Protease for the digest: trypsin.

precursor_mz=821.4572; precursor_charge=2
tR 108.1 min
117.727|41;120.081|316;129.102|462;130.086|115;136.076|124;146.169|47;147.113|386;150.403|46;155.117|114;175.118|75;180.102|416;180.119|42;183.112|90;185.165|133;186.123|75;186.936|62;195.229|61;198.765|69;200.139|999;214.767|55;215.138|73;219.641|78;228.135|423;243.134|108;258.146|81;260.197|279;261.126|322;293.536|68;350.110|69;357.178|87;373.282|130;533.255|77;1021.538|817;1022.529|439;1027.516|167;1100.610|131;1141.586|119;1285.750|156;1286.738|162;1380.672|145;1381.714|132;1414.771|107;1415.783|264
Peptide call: NIEGKDQEILEILK (0.99)
Molecular formula: C72H124N18O25
Precursor mass error: +0.8 ppm
Explained intensity: 42%
Cleavages seen: 7 of 13
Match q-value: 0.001
Protein match: GlutamylGlutaminyl-tRNA synthetase (gltX2, O25360)
Organism: Helicobacter pylori
Measured neutral mass: 1640.900 Da
Residues whose order the peaks leave open: N1-I2, G4-K5, D6-I9, L10-E11
Ions assigned:
y1-H2O	129.102
y1-NH3	130.086
y1	147.113
a2	200.139
b2	228.135
y2	260.197
b3	357.178
y3	373.282
b9	1027.516
y9	1100.610
y11	1285.750
y12	1414.771